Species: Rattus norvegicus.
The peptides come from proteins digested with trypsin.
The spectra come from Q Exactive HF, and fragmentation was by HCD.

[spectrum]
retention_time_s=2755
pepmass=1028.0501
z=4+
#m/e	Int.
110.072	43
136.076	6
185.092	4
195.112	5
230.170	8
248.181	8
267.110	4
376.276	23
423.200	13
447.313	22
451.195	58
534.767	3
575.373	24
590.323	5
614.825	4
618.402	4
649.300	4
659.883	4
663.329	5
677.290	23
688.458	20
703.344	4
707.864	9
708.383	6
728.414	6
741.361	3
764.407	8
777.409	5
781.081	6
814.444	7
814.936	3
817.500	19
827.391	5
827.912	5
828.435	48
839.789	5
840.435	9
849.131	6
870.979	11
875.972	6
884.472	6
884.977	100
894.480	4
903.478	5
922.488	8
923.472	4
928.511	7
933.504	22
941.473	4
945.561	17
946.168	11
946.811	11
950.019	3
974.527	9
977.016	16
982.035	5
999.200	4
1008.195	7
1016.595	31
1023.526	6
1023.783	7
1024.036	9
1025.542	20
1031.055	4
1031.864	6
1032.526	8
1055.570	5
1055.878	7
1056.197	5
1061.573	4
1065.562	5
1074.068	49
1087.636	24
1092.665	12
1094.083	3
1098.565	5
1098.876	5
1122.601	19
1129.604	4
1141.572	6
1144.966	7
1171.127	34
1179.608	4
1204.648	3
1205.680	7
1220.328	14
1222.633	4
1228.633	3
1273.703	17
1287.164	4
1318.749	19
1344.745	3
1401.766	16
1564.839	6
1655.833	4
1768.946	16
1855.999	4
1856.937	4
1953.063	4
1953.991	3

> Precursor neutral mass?
Using (m/z − 1.00728) × 4, the mass is 4108.171 Da.

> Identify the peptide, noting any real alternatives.
[+42.0106]-AAEHPEPPK[+229.1629]GELQLPPPPPPGHYGAWAAQELQAK[+229.1629]
Estimated confidence: 99%

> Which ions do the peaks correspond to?
376.276: y(1) | 447.313: y(2) | 575.373: y(3) | 688.458: y(4) | 817.500: y(5) | 945.561: y(6) | 1016.595: y(7) | 1087.636: y(8) | 1273.703: y(9) | 1344.745: y(10) | 1401.766: y(11) | 1564.839: y(12) | 977.016: y(16)++ | 1025.542: y(17)++ | 1074.068: y(18)++ | 1122.601: y(19)++ | 1171.127: y(20)++ | 781.081: y(20)+++ | 1144.966: y(28)+++ | 1220.328: y(30)+++ | 185.092: b(2) | 451.195: b(4) | 677.290: b(6) | 614.825: b(9)++ | 707.864: b(11)++ | 764.407: b(12)++ | 828.435: b(13)++ | 1768.946: b(14) | 884.977: b(14)++ | 590.323: b(14)+++ | 933.504: b(15)++ | 982.035: b(16)++ | 1204.648: b(21)++ | 849.131: b(22)+++ | 903.478: b(23)+++ | 922.488: b(24)+++ | 946.168: b(25)+++ | 1008.195: b(26)+++ | 1031.864: b(27)+++ | 1065.562: y(18)-NH3++ | 875.972: b(14)-H2O++ | 423.200: a(4) | 1023.783: precursor-NH3++++ | 195.112: int PP | 267.110: int EH | 110.072: immonium H | 136.076: immonium Y | 230.170: whole tag | 1024.036: precursor-NH3++++ 13C